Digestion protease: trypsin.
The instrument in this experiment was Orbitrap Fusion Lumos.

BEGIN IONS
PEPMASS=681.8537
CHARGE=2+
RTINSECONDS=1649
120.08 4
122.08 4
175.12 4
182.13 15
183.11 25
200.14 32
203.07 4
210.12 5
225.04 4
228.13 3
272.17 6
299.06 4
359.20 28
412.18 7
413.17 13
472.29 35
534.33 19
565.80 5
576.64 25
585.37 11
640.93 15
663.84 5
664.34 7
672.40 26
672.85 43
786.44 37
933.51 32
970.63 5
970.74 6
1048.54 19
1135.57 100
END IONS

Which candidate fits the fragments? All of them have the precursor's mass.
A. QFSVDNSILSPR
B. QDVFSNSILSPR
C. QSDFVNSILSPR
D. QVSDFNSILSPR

D, sequence QVSDFNSILSPR. The b and y ion matches total 7 for A, 7 for B, 7 for C and 11 for D.

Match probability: 99%
Ion assignments: 120.08 is imm. F, 175.12 is y1, 200.14 is a2, 203.07 is internal SD, 210.12 is b2-H2O, 228.13 is b2, 272.17 is y2, 359.20 is y3, 412.18 is b4-H2O, 413.17 is b4-NH3, 472.29 is y4, 585.37 is y5, 672.40 is y6, 672.85 is precursor-H2O^2, 786.44 is y7, 933.51 is y8, 1048.54 is y9, 1135.57 is y10